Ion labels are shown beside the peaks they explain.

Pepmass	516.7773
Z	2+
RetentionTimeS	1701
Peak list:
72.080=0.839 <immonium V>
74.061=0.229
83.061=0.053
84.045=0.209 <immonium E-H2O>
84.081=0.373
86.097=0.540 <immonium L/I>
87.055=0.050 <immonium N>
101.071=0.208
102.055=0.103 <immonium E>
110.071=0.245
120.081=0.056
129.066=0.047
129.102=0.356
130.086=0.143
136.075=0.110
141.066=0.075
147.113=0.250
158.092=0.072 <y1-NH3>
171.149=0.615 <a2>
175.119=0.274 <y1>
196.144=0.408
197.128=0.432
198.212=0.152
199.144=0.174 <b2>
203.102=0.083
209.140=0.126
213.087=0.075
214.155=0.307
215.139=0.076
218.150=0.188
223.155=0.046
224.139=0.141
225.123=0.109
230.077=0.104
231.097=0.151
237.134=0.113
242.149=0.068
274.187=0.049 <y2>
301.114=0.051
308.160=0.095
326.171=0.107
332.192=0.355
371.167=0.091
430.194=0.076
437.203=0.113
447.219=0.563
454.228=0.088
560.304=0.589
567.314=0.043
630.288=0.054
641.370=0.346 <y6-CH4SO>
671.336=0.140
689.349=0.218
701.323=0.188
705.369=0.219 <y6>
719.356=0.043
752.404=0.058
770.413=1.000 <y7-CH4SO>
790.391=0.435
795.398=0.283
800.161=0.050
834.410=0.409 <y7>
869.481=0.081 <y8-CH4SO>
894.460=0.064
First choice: VVEGM[Oxidation]NIVR (confidence 95%)
Modifications: oxidation on M5
Chemical formula: C43H77N13O14S
Cleavages seen: 4 of 8
Neutral mass: 1031.540 Da
Residues whose order the peaks leave open: G4-I7

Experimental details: Species sampled: Schistosoma mansoni. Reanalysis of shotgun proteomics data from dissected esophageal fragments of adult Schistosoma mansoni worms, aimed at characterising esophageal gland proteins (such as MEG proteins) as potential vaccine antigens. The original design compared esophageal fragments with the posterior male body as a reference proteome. Conditions of this sample: material: esophageal fragment of adult worm; time: adult, 45 days after mouse infection. The proteins underwent trypsin digestion. The spectra were recorded on Q Exactive HF.